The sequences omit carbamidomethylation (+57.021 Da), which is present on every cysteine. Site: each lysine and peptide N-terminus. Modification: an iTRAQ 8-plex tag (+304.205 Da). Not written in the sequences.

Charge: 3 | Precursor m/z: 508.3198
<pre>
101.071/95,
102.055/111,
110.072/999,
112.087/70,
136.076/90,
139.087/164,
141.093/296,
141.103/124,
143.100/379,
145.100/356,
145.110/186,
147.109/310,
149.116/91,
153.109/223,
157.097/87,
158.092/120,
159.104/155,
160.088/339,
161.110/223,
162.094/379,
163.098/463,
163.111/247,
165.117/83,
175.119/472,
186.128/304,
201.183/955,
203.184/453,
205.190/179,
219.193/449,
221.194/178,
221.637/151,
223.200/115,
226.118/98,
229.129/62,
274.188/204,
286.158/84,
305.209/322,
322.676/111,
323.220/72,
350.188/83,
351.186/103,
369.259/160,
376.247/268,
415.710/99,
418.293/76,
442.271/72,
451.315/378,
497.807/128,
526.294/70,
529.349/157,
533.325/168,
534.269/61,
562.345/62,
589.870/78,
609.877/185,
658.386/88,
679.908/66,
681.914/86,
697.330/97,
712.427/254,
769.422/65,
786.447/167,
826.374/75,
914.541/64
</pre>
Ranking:
  KQEALVAR [90%]
Formula: C53[13C]14H119N19[15N]2O18; Precursor error: -5.0 ppm; Intensity explained: 15%; Backbone bonds with an ion: 6 of 7; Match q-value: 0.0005; Protein match: Spectrin alpha chain, non-erythrocytic 1 (SPTAN1, Q13813); Protein positions: 758-765; Measured neutral mass: 1521.938 Da
Fragment ions: 101.071 Imm-Q; 102.055 Imm-E; 112.087 Imm-R-NH3; 158.092 y1-NH3; 175.119 y1; 229.129 y2-NH3; 369.259 b1++; 497.807 b3++; 529.349 y5; 533.325 b4++; 589.870 b5++; 658.386 y6; 769.422 y7-NH3; 786.447 y7

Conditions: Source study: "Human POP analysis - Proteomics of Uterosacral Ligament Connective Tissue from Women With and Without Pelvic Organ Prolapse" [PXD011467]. This one is from Homo sapiens. Experimental condition: material: uterosacral ligament connective tissue. The proteins underwent trypsin digestion. The mass spectrometer was Q Exactive.